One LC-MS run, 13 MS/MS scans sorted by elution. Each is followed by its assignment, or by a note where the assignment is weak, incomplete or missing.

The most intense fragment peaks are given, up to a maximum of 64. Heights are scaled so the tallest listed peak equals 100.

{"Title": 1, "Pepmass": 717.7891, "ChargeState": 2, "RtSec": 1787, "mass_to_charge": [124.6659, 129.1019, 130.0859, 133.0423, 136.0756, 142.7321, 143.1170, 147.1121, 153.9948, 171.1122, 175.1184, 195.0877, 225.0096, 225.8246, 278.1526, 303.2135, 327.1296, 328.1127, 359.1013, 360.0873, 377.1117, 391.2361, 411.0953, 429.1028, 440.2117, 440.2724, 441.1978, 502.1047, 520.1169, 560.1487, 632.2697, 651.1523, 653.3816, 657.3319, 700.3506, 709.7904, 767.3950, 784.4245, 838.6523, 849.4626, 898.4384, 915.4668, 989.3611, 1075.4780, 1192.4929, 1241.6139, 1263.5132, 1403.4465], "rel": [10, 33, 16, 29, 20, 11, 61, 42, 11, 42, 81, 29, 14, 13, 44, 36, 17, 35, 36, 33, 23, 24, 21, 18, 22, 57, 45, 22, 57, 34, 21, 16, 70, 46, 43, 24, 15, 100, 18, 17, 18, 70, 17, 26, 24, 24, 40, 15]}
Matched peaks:
784.4245 y6
175.1184 y1
915.4668 y7
653.3816 y5
440.2724 y3
520.1169 b4
303.2135 y2
359.1013 internal DTC[+57.0215]-H2O
360.0873 b3
133.0423 imm(C(cam))
1075.4780 y8
377.1117 internal DTC[+57.0215]
502.1047 b4-H2O
898.4384 y7-NH3
651.1523 b5
767.3950 y6-NH3
Proposed peptide: C[+39.9949]DTC[+57.0215]MMNVHKR
Estimated confidence: 0.70
Not ruled out: something else (0.30)
Measured neutral mass: 1433.564 Da

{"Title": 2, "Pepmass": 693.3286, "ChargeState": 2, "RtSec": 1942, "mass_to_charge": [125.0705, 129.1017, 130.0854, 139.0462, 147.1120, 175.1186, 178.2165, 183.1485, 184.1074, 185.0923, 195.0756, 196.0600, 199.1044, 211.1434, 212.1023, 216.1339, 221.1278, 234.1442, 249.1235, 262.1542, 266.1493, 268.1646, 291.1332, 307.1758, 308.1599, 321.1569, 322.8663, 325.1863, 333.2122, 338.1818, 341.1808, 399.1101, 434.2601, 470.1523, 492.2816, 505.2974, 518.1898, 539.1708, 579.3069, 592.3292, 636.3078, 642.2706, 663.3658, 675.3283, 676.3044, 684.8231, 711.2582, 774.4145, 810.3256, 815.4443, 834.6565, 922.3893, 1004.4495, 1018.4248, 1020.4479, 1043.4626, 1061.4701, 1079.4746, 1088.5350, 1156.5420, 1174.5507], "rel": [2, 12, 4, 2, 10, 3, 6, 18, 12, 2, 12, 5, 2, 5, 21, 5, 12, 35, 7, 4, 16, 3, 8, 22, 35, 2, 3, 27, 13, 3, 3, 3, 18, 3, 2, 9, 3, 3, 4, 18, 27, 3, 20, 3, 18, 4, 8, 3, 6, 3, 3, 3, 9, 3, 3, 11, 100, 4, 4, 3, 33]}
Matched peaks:
1061.4701 y11
234.1442 y2
308.1599 b3-NH3
1174.5507 y12
325.1863 b3
636.3078 y13^2
307.1758 b3-H2O
212.1023 b2
663.3658 y7
434.2601 y4
592.3292 y6
183.1485 internal PL-CO
333.2122 y3
129.1017 y1-H2O
184.1074 a2
195.0756 b2-NH3
1043.4626 y11-H2O
147.1120 y1
1004.4495 y10
505.2974 y5
216.1339 y2-H2O
211.1434 internal PL
130.0854 y1-NH3
1156.5420 y12-H2O
268.1646 internal PLG
Proposed peptide: NPLGDD[-18.0106]EASATVSK
Estimated confidence: 0.40
Not ruled out: NPLGD[-18.0106]DEASATVSK (0.40); NPLGDDE[-18.0106]ASATVSK (0.10)
Too few site-determining ions to place the modification firmly.
Source protein: Rhodopsin (RHO, P08100) | Protein positions: 326-339 | Species: Homo sapiens | Measured neutral mass: 1384.643 Da

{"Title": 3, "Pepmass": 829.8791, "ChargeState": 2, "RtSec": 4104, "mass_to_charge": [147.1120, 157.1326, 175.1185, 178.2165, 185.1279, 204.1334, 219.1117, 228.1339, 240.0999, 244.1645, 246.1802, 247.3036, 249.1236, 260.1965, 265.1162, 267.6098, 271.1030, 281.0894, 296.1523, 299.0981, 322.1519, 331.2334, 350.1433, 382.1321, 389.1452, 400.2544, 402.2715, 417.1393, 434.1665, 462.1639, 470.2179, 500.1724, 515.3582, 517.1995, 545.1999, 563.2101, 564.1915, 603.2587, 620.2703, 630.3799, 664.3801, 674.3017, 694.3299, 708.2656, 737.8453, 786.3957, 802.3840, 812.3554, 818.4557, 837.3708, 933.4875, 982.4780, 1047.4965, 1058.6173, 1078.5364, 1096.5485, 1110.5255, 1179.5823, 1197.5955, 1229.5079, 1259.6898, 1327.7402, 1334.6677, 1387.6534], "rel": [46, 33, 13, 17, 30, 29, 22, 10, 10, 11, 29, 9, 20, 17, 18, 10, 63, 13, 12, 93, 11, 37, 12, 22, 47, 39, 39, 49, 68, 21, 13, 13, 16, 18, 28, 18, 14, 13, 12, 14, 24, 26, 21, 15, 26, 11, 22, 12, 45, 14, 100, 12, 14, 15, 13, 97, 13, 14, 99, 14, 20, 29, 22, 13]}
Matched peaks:
933.4875 y9
1197.5955 y11
1096.5485 y10
299.0981 b4
434.1665 a5
271.1030 a4
147.1120 y1
818.4557 y8
402.2715 y4
331.2334 y3
157.1326 internal LA-CO
185.1279 internal LA
545.1999 b6-H2O
737.8453 y14^2
462.1639 b5
563.2101 b6
265.1162 internal YT
260.1965 y2
515.3582 y5
708.2656 b7-H2O
630.3799 y6
1179.5823 y11-H2O
281.0894 b4-H2O
1078.5364 y10-H2O
Proposed peptide: SD[-18.0106]GGYTYDTSDLAAIK
Estimated confidence: 0.70
Not ruled out: S[-18.0106]DGGYTYDTSDLAAIK (0.20)
Too few site-determining ions to place the modification firmly.
Source protein: Arginine--tRNA ligase, cytoplasmic (RARS1, P54136) | Protein positions: 378-393 | Species: Homo sapiens | Measured neutral mass: 1657.744 Da

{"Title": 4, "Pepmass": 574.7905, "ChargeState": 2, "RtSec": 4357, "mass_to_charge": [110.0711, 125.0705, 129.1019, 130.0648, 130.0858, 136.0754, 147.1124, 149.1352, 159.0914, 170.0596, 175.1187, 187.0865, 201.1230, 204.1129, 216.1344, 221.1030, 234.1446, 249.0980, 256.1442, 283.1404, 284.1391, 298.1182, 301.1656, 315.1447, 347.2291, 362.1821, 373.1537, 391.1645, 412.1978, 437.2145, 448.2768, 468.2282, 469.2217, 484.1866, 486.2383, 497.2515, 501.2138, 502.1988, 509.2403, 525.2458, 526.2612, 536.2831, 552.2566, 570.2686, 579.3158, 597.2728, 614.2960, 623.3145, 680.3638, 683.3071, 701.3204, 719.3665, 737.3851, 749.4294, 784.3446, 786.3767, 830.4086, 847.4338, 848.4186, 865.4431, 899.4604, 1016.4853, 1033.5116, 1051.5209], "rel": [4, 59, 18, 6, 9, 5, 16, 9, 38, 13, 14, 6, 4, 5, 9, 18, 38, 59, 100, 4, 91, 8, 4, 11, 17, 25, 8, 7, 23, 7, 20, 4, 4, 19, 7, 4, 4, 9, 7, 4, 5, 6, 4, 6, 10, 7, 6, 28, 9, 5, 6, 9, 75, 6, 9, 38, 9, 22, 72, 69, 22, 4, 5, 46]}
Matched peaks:
256.1442 a2
284.1391 b2
737.3851 y7
848.4186 y8-NH3
865.4431 y8
1051.5209 y9
159.0914 imm(W)
234.1446 y2
412.1978 b3
847.4338 y8-H2O
448.2768 y4
129.1019 y1-H2O
347.2291 y3
147.1124 y1
315.1447 internal WQ
579.3158 y5
216.1344 y2-H2O
784.3446 b7-H2O
130.0858 y1-NH3
680.3638 y6
391.1645 internal GTMT
570.2686 b5
1033.5116 y9-H2O
526.2612 y9^2
552.2566 b5-H2O
469.2217 b4
201.1230 internal LS
Proposed peptide: PWQGTMTLSK
Estimated confidence: 0.99
Mods: none | Calculated mass: 1147.5696 Da | Mass error: -2.7 ppm | Backbone bonds with an ion: 9 of 9 | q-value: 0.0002 | Source protein: Cystatin-C (CST3, P01034) | Protein positions: 131-140 | Species: Homo sapiens | Measured neutral mass: 1147.566 Da | Order taken from the database: none

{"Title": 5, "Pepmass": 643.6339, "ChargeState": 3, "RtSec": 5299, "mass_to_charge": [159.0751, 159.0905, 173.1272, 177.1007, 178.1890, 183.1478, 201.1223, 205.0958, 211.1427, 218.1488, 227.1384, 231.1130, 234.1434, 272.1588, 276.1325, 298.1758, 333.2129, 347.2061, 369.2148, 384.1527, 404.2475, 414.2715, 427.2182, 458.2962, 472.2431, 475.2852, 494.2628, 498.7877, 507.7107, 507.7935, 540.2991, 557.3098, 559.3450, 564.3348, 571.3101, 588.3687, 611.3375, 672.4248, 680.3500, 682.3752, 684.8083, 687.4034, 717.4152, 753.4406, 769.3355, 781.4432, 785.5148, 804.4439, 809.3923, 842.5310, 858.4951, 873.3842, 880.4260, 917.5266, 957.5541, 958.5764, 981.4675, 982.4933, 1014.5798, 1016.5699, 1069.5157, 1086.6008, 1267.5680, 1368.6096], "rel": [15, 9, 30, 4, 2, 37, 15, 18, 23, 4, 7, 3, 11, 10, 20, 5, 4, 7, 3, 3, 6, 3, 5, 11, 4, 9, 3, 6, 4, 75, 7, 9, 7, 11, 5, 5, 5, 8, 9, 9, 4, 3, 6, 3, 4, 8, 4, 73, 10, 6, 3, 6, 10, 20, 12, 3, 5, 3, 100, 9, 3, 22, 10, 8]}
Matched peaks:
276.1325 b3
205.0958 b2
880.4260 y7
809.3923 y6
1267.5680 y11
680.3500 y5
159.0905 imm(W)
1368.6096 y12
981.4675 y8
177.1007 a2
769.3355 y13-NH3^2
684.8083 y12^2
494.2628 y4
Proposed peptide: FGAVWTGDNTAEWD[-18.0106]HLK
Estimated confidence: 0.30
Not ruled out: something else (0.70)
Measured neutral mass: 1927.880 Da

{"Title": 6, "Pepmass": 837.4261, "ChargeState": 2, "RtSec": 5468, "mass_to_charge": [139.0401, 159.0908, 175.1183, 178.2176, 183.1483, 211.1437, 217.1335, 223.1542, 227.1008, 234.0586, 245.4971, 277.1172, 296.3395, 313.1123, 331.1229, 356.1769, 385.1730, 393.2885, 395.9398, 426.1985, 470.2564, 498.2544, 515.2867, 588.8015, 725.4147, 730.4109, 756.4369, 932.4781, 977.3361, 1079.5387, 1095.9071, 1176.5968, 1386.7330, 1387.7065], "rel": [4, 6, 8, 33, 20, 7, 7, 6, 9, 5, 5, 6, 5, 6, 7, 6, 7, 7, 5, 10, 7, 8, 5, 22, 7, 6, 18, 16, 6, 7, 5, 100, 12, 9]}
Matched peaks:
1176.5968 y10
588.8015 y10^2
183.1483 internal PI-CO
932.4781 y8
1386.7330 y12
227.1008 internal EP
175.1183 y1
498.2544 b5
470.2564 a5
385.1730 b4
211.1437 internal PI
1079.5387 y9
730.4109 y6
Proposed peptide: ASEPIPFSDLQQVSR
Estimated confidence: 0.99
Mods: none | Calculated mass: 1672.8420 Da | Mass error: -2.6 ppm | Backbone bonds with an ion: 7 of 14 | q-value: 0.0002 | Source protein: Ragulator complex protein LAMTOR1 (LAMTOR1, Q6IAA8) | Protein positions: 120-134 | Species: Homo sapiens | Measured neutral mass: 1672.838 Da | Order taken from the database: A1-E3, S8-D9, L10-S14

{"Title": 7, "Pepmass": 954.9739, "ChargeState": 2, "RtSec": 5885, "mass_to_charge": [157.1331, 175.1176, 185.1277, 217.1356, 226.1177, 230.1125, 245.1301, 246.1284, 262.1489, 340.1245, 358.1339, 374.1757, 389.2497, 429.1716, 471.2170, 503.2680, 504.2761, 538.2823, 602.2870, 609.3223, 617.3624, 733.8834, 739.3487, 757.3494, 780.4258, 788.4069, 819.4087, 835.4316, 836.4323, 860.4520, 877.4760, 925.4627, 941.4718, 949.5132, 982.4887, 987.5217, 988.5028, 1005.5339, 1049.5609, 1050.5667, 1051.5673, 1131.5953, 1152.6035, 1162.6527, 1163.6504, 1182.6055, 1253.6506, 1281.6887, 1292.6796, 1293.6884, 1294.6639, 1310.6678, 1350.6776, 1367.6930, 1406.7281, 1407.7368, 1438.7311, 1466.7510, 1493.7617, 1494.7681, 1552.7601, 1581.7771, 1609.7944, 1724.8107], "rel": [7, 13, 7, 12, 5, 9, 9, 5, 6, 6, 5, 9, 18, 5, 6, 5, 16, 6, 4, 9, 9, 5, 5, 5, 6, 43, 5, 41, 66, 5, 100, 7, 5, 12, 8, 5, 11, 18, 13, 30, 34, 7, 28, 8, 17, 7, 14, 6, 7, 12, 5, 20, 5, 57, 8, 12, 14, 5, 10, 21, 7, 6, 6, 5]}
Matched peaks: no ion series assigned
Proposed peptide: no peptide assigned
Measured neutral mass: 1907.933 Da

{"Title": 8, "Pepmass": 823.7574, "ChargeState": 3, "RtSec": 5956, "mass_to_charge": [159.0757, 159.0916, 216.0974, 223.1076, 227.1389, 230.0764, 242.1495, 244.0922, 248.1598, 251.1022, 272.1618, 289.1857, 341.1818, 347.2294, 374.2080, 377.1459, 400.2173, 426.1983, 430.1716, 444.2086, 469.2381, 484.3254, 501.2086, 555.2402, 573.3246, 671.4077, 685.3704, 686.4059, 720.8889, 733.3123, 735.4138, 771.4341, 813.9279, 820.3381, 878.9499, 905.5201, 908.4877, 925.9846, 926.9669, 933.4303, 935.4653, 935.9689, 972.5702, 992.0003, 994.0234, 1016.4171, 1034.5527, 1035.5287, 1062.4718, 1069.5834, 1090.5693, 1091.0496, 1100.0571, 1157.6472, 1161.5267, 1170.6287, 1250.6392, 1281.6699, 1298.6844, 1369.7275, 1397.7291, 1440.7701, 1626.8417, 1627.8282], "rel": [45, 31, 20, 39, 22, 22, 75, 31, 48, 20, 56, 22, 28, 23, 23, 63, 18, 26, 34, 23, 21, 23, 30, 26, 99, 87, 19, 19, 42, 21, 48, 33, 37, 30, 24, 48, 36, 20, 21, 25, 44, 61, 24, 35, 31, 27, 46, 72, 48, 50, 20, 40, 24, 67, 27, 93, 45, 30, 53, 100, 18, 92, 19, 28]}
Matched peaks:
1369.7275 y13
573.3246 y5
1170.6287 y11
1440.7701 y14
242.1495 internal LQ
1035.5287 y19^2
935.9689 y17^2 13C
272.1618 b3
1298.6844 y12
1069.5834 y10
248.1598 y2
159.0757 b2
935.4653 y17^2
720.8889 y14^2
1091.0496 y20-NH3^2
813.9279 y15^2
992.0003 y18^2
430.1716 internal NEW
159.0916 imm(W)
244.0922 internal NE
1281.6699 y12-NH3
501.2086 internal NEWA
444.2086 internal SINE
347.2294 y3
469.2381 b5-H2O
926.9669 y17-NH3^2
1090.5693 y20-H2O^2
216.0974 internal QS
1626.8417 y15
686.4059 y6
685.3704 y13^2
400.2173 b4
Proposed peptide: SALQSINEWAAQTTD[-18.0106]GKLPEVTK
Estimated confidence: 0.65
Not ruled out: SALQSINEWAAQTT[-18.0106]DGKLPEVTK (0.25); something else (0.10)
Too few site-determining ions to place the modification firmly.
Source protein: Serpin H1 (SERPINH1, P50454) | Protein positions: 168-190 | Species: Homo sapiens | Measured neutral mass: 2468.250 Da

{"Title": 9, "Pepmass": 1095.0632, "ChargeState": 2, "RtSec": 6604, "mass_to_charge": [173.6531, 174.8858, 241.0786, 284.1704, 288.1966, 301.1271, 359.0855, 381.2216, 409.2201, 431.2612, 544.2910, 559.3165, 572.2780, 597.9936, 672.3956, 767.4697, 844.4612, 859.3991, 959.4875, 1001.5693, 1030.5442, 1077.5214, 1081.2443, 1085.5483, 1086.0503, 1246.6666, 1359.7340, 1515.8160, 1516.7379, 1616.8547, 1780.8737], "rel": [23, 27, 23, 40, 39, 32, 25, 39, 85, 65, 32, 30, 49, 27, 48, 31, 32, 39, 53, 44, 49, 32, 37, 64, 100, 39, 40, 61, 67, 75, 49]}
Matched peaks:
1086.0503 p-NH3^2
409.2201 b4
1616.8547 y15
1516.7379 b14
431.2612 y4
1085.5483 p-H2O^2
1515.8160 y14
572.2780 b5
672.3956 y6
1001.5693 y9
859.3991 b8
544.2910 a5
559.3165 y5
Proposed peptide: ASLHYTGESQLTEVLQNLGK with an M+1 precursor
Estimated confidence: 0.90
Mods: none | Calculated mass: 2187.1172 Da | Backbone bonds with an ion: 8 of 19 | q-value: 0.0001 | Source protein: Tetratricopeptide repeat protein 17 (TTC17, Q96AE7) | Protein positions: 970-989 | Species: Homo sapiens | Measured neutral mass: 2188.112 Da (M+1 peak) | Order taken from the database: A1-H4, G7-E8, S9-L11, T12-V14, N17-K20

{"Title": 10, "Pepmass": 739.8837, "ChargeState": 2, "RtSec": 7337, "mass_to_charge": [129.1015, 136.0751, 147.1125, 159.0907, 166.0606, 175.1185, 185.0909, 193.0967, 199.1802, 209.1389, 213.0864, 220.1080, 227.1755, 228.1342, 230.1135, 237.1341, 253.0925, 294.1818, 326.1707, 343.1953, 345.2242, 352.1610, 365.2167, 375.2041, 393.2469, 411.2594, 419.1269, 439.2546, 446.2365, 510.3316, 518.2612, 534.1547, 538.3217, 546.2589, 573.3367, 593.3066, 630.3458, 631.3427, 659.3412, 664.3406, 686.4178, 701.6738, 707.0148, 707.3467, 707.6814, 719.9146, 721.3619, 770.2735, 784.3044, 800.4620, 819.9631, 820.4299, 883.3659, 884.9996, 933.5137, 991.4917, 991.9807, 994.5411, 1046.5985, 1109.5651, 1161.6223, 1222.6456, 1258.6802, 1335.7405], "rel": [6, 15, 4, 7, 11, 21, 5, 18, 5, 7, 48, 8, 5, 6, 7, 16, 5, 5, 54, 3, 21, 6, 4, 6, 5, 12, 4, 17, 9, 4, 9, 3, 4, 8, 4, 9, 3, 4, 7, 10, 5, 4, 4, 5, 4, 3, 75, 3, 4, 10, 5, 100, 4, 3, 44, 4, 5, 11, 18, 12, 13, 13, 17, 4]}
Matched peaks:
820.4299 y8
721.3619 y7
326.1707 internal PDL
213.0864 internal PD
933.5137 y9
175.1185 y1
1046.5985 y10
193.0967 a2
439.2546 internal PDLI
1258.6802 y12
136.0751 imm(Y)
1161.6223 y11
664.3406 y6
593.3066 y5
446.2365 y4
518.2612 a5
546.2589 b5
659.3412 b6
375.2041 internal VGAF
228.1342 internal VGA
185.0909 internal PD-CO
199.1802 internal LI-CO
227.1755 internal LI
538.3217 internal PDLIV
631.3427 a6
Proposed peptide: GYPDLIVGAFGVDR
Estimated confidence: 0.99
Mods: none | Calculated mass: 1477.7565 Da | Mass error: -2.5 ppm | Backbone bonds with an ion: 10 of 13 | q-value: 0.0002 | Source protein: Integrin alpha-V (ITGAV, P06756) | Protein positions: 448-461 | Species: Homo sapiens | Measured neutral mass: 1477.753 Da | Order taken from the database: G1-Y2, G11-D13

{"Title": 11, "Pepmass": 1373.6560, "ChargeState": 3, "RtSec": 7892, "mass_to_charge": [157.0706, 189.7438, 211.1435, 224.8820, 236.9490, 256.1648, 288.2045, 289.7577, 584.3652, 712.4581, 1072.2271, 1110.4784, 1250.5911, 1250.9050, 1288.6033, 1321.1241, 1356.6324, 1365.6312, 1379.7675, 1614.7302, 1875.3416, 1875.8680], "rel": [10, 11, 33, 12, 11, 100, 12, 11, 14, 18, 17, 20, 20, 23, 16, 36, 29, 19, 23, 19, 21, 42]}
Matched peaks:
256.1648 b3
1321.1241 y24^2
1875.3416 y35^2
712.4581 y6
584.3652 y5
Proposed peptide: AALIPGGLSDGQFYSPPESEAGSEEAEEKQDSEKPLLEL with an M+1 precursor
Estimated confidence: 0.60
Not ruled out: something else (0.40)
Measured neutral mass: 4117.946 Da (M+1 peak)

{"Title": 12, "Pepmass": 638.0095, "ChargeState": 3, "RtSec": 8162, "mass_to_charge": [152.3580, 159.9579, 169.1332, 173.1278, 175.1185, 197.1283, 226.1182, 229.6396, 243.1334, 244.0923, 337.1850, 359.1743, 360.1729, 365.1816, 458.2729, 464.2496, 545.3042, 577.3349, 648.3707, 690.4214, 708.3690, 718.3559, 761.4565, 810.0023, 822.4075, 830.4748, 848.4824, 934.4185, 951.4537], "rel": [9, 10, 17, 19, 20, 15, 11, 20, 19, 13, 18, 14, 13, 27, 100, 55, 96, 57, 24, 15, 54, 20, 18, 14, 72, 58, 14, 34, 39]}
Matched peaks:
458.2729 y4
545.3042 y5
822.4075 y7
830.4748 b9-H2O
577.3349 b6
464.2496 internal PN[-17.0265]GLV
708.3690 y6
951.4537 y8
934.4185 y8-NH3
365.1816 b4
175.1185 y1
229.6396 y4^2
243.1334 internal LE
761.4565 b8
337.1850 a4
169.1332 internal PV-CO
690.4214 b7
197.1283 internal PV
848.4824 b9
244.0923 internal EN
Proposed peptide: LPN[-17.0265]GLVIASLENYSPVSR
Estimated confidence: 0.70
Not ruled out: something else (0.30)
Measured neutral mass: 1911.007 Da

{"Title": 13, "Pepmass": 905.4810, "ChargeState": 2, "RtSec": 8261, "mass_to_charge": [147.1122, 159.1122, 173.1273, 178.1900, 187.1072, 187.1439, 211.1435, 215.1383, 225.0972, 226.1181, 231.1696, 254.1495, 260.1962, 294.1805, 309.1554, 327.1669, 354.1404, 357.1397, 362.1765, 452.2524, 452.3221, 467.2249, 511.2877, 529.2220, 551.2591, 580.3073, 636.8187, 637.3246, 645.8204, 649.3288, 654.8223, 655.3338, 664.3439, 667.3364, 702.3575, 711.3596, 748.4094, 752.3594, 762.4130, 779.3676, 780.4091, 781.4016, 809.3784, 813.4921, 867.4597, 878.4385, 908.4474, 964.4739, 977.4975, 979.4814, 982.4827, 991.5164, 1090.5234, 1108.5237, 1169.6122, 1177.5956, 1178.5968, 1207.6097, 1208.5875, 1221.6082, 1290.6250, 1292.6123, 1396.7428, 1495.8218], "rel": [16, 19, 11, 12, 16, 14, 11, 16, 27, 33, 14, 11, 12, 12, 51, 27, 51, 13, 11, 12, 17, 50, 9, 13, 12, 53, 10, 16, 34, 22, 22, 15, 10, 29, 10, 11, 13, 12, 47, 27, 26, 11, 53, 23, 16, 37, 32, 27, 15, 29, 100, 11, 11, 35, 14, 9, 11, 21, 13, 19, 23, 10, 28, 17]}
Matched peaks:
982.4827 b9
580.3073 b5
309.1554 internal PQT-H2O
354.1404 b3
467.2249 b4
762.4130 b7-H2O
645.8204 b12-H2O^2
226.1181 internal PQ
667.3364 b6
964.4739 b9-H2O
225.0972 b2
327.1669 internal PQT
1290.6250 b12-H2O
649.3288 b6-H2O
654.8223 b12^2
159.1122 internal SV-CO
867.4597 b8
215.1383 internal TL
187.1072 internal SV
231.1696 y2
187.1439 internal TL-CO
711.3596 b13^2
781.4016 b15-H2O^2
702.3575 b13-H2O^2
511.2877 internal PQTLA
Proposed peptide: SHEILSISDPQTLASVL
Estimated confidence: 0.99
Mods: none | Calculated mass: 1808.9520 Da | Mass error: -2.5 ppm | Backbone bonds with an ion: 10 of 16 | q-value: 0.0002 | Source protein: Retinol-binding protein 3 (RBP3, P10745) | Protein positions: 58-74 | Species: Homo sapiens | Measured neutral mass: 1808.947 Da | Order taken from the database: S1-H2, I7-S8, P10-T12, A14-S15, V16-L17

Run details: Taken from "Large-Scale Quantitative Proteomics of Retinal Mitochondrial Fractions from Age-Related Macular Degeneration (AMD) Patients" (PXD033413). Material from Homo sapiens was analysed. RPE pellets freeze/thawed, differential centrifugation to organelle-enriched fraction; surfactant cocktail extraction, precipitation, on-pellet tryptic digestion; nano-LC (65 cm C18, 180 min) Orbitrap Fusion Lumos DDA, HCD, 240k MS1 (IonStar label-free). Digest: trypsin. MS used: Orbitrap Fusion Lumos.